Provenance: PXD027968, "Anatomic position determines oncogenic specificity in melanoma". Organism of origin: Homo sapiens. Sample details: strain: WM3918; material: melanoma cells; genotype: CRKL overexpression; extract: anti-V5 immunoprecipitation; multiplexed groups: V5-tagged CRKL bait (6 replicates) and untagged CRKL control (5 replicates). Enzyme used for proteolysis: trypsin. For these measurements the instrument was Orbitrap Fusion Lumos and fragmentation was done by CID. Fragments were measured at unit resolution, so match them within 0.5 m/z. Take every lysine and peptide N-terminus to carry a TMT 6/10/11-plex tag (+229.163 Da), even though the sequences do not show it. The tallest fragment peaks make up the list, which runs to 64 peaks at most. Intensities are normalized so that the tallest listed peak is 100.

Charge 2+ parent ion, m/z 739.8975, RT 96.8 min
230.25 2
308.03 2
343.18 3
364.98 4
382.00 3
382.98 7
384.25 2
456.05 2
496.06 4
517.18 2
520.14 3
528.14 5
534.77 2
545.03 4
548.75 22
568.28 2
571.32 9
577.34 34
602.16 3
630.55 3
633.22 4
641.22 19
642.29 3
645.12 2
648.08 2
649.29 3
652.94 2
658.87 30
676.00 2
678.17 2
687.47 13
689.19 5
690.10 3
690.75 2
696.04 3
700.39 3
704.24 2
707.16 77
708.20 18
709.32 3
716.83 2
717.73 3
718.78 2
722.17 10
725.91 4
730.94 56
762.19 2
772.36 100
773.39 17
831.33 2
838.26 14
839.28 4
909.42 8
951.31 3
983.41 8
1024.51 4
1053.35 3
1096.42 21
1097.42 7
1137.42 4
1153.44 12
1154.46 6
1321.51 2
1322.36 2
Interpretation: GQILMPNIGYGS
ID confidence: high, 99%
Other possibilities: n/a
Theoretical neutral mass: 1477.7802 Da; Explained intensity: 64%; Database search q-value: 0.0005; Protein: Large ribosomal subunit protein eL32 (RPL32, P62910); Location: 51-62; Species: Homo sapiens; Cleavage: one end was not made by the enzyme; Residues the ladder does not order: G1-I3, P6-N7, Y10-S12
Annotated peaks: 364.98 [y4-H2O], 382.98 [y4], 496.06 [y5], 528.14 [b3], 641.22 [b4], 642.29 [b4 isotope], 689.19 [y7-H2O], 707.16 [y7], 708.20 [y7 isotope], 730.94 [p-H2O++], 772.36 [b5], 773.39 [b5 isotope], 838.26 [y8], 839.28 [y8 isotope], 951.31 [y9], 983.41 [b7], 1096.42 [b8], 1097.42 [b8 isotope], 1153.44 [b9], 1154.46 [b9 isotope]